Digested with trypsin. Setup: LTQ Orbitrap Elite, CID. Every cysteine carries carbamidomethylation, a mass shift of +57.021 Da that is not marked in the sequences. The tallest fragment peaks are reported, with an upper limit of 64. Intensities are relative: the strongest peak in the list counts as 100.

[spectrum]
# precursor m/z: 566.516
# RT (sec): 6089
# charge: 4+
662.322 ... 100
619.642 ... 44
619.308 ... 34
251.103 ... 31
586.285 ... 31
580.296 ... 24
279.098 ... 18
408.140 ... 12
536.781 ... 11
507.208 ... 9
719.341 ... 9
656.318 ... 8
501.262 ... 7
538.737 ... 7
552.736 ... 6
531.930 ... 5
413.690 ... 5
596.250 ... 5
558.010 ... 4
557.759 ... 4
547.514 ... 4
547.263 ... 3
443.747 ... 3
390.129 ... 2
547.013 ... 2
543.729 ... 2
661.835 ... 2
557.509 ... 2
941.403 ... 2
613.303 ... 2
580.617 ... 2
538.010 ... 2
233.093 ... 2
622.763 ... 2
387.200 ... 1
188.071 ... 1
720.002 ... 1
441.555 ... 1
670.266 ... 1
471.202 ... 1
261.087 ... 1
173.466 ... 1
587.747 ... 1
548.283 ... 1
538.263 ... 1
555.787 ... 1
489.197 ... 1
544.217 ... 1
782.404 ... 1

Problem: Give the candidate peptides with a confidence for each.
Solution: DYEVYRDYSADGQLLHYR, 0.99

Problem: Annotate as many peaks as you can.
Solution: 251.103 = a2 | 261.087 = b2-H2O | 279.098 = b2 | 387.200 = y10 3+ | 390.129 = b3-H2O | 408.140 = b3 | 413.690 = b6 2+ | 441.555 = y11 3+ | 443.747 = y7 2+ | 471.202 = b7 2+ | 489.197 = b4-H2O | 501.262 = y8 2+ | 507.208 = b4 | 531.930 = y13 3+ | 536.781 = y9 2+ | 543.729 = b8-H2O 2+ | 544.217 = b8-NH3 2+ | 548.283 = internal EVYR | 552.736 = b8 2+ | 580.296 = y10 2+ | 586.285 = y14 3+ | 596.250 = b9 2+ | 619.308 = y15 3+ | 619.642 = y15 3+ isotope | 622.763 = b10-H2O 2+ | 661.835 = y11 2+ | 662.322 = y16 3+ | 670.266 = b5 | 719.341 = y12 2+ | 941.403 = b7

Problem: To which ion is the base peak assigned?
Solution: The signal at m/z 662.322 is annotated y16 3+: the last 16 residues (EVYRDYSADGQLLHYR), charge 3+.

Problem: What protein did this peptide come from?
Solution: Rho GTPase-activating protein 39 (Arhgap39, P59281), residues 178 to 195.